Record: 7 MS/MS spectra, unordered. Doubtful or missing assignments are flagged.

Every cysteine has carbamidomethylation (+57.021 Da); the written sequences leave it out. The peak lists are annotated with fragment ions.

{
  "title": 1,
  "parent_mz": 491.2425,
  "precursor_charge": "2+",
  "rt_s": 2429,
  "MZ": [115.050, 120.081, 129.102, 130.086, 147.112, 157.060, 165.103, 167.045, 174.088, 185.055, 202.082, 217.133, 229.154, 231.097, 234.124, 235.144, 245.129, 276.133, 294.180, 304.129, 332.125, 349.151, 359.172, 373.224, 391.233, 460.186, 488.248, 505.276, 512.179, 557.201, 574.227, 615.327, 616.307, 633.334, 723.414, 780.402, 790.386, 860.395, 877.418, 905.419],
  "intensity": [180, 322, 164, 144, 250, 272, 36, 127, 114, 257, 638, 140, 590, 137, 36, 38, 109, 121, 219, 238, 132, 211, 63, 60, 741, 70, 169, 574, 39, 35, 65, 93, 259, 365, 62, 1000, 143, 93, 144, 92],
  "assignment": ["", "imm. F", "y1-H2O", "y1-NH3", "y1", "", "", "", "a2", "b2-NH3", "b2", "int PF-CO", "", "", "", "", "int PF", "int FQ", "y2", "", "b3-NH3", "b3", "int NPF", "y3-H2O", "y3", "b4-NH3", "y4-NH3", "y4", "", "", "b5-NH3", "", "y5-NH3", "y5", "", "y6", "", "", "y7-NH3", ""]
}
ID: SNFQNPFK, 0.99
Intensity explained: 74%; Cleavages seen: 6 of 7; Neutral mass: 980.470 Da

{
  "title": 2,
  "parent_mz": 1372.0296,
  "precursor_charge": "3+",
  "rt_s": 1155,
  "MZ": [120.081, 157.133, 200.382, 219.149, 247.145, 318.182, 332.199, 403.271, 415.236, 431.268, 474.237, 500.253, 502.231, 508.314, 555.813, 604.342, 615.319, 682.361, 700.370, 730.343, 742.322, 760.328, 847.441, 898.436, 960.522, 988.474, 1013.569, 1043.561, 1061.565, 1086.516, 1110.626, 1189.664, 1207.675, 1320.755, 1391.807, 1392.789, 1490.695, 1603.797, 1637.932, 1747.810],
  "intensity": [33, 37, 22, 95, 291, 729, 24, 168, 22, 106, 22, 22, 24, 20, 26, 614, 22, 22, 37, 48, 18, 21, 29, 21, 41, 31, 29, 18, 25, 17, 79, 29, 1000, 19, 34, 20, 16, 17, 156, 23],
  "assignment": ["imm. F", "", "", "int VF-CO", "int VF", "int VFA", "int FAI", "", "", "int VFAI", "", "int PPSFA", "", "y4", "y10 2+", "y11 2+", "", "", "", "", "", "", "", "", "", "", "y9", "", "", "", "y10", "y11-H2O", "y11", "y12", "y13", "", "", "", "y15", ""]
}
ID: [+42.0106]-RGLTFQQNASSMCGPDQDTAIRVFAIPPSFASIFLTK, 0.60
Neutral mass: 4113.067 Da

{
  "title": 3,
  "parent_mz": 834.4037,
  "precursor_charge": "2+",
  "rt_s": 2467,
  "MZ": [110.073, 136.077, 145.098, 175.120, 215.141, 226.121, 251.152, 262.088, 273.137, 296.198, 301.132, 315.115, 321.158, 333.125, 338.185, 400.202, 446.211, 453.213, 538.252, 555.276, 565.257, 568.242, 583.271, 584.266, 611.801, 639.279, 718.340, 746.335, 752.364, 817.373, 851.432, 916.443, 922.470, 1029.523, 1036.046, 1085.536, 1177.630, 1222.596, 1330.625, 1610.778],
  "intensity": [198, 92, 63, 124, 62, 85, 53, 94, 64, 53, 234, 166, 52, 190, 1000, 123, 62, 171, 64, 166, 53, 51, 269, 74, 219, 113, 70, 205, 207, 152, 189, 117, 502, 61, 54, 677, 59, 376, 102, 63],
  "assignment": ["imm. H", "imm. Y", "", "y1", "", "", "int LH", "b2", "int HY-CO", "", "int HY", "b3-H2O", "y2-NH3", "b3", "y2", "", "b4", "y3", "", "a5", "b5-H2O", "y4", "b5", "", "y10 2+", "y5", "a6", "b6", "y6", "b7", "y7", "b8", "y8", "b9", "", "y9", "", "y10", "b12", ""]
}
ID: CTALHYAVLADDYR, 0.99
Intensity explained: 90%; Cleavages seen: 12 of 13; Neutral mass: 1666.793 Da

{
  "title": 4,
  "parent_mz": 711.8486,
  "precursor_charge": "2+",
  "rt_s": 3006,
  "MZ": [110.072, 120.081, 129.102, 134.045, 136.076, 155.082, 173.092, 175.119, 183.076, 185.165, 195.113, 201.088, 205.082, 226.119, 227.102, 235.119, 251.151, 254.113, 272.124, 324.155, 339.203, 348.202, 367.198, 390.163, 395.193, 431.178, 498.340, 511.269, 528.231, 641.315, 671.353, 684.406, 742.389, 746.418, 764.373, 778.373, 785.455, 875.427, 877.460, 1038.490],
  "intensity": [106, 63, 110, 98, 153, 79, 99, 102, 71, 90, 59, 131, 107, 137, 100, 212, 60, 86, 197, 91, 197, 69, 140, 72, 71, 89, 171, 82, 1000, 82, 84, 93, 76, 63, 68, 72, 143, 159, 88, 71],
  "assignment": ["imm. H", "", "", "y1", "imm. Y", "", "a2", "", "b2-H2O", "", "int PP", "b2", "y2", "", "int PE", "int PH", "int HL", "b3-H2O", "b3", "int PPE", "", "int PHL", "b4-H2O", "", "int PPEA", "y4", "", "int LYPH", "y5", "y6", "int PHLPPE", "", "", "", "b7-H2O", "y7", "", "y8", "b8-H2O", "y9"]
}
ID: EAALYPHLPPEAD, 0.99
Intensity explained: 72%; Cleavages seen: 10 of 12; Neutral mass: 1421.683 Da

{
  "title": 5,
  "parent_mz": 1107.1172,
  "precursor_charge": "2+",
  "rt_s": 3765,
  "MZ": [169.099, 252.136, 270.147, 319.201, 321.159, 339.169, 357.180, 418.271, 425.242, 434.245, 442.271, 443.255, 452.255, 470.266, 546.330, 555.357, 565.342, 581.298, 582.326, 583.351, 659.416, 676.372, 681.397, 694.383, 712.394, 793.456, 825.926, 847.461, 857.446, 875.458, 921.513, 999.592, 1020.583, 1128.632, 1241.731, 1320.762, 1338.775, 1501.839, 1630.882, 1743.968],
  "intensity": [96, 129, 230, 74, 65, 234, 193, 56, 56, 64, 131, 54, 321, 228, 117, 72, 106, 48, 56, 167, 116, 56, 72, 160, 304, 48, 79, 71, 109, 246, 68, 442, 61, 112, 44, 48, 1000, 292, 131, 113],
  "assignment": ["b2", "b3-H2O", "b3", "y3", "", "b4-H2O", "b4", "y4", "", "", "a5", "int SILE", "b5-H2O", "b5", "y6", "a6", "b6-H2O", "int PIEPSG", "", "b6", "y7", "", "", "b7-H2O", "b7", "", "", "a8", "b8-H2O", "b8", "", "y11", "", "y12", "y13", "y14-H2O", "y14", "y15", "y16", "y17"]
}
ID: PATSILEYPIEPSGVLGAVATK, 0.99
Intensity explained: 90%; Cleavages seen: 14 of 21; Neutral mass: 2212.220 Da

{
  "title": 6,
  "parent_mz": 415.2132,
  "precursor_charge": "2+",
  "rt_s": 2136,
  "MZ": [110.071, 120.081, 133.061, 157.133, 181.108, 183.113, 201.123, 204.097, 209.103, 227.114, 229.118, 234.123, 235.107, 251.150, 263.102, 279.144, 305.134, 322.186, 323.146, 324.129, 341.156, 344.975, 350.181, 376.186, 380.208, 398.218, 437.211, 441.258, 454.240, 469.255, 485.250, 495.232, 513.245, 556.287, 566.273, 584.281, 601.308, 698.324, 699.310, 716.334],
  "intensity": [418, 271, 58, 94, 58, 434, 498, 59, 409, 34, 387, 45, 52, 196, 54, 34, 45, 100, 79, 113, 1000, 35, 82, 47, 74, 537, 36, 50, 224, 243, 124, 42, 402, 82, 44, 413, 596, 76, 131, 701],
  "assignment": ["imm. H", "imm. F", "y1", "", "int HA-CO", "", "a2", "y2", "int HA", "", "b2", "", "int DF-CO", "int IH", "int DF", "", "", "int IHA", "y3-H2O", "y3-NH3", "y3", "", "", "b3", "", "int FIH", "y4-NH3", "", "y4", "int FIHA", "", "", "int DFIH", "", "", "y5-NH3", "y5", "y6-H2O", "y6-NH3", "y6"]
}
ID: LDFIHAN, 0.80 / LDFLHAN, 0.15
The I/L forms fit the peaks equally well.
Neutral mass: 828.412 Da

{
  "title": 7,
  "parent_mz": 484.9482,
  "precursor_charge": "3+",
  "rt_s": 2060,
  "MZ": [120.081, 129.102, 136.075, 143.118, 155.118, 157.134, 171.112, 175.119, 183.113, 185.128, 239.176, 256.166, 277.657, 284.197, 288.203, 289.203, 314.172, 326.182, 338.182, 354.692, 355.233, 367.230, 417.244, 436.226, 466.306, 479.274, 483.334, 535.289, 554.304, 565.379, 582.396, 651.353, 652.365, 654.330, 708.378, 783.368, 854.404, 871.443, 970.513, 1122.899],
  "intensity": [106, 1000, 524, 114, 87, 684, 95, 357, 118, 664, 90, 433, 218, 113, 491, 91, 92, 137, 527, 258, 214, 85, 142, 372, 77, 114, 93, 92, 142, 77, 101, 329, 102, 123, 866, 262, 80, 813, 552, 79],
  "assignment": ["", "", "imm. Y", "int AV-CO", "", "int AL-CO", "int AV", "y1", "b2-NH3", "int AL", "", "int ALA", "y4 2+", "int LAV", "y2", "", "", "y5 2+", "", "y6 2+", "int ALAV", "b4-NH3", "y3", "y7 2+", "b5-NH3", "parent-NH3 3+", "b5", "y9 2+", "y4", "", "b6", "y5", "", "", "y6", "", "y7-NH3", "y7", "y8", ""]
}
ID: KALAVVYGPHEIR, 0.99
Intensity explained: 76%; Cleavages seen: 9 of 12; Neutral mass: 1451.823 Da

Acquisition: The sample under study is from Homo sapiens. The experiment used HCD for fragmentation.